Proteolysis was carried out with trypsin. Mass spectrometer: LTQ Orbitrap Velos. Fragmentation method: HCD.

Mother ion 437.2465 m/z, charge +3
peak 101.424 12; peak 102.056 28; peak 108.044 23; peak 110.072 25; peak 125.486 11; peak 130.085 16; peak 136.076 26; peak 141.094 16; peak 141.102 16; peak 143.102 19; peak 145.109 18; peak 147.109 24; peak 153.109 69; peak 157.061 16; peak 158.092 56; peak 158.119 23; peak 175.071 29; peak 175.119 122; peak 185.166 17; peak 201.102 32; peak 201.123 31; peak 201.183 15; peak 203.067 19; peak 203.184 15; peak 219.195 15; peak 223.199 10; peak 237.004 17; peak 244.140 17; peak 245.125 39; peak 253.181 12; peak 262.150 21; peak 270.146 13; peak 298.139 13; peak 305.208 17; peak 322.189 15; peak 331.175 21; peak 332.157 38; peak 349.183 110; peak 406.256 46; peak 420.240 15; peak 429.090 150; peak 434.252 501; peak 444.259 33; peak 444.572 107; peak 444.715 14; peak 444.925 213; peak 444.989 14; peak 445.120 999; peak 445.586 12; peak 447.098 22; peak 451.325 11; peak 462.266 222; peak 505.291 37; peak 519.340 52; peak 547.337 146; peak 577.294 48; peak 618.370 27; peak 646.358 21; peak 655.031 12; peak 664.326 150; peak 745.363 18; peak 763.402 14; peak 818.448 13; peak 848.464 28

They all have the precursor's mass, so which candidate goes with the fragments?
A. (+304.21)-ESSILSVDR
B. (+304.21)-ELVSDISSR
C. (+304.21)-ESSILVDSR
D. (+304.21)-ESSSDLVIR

Candidate B. The b and y ion matches total 2 for A, 10 for B, 3 for C and 2 for D.

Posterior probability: 0.99
What each peak is:
y1 +R 175.119
y2 +S 262.150
y3 +S 349.183
y4 +I 462.266
y5 +D 577.294
y6 +S 664.326
y7 +V 763.402
b1 +(+304.21)-E 434.252
b2 +L 547.337
b5 +VSD 848.464
y1-NH3 158.092
y2-H2O 244.140
y2-NH3 245.125
y3-H2O 331.175
y3-NH3 332.157
y4-H2O 444.259
a1 406.256
a2 519.340
internal-SS-H2O 157.061
internal-SS 175.071
internal-IS 201.123
internal-SD 203.067
E immonium 102.056
intact tag 305.208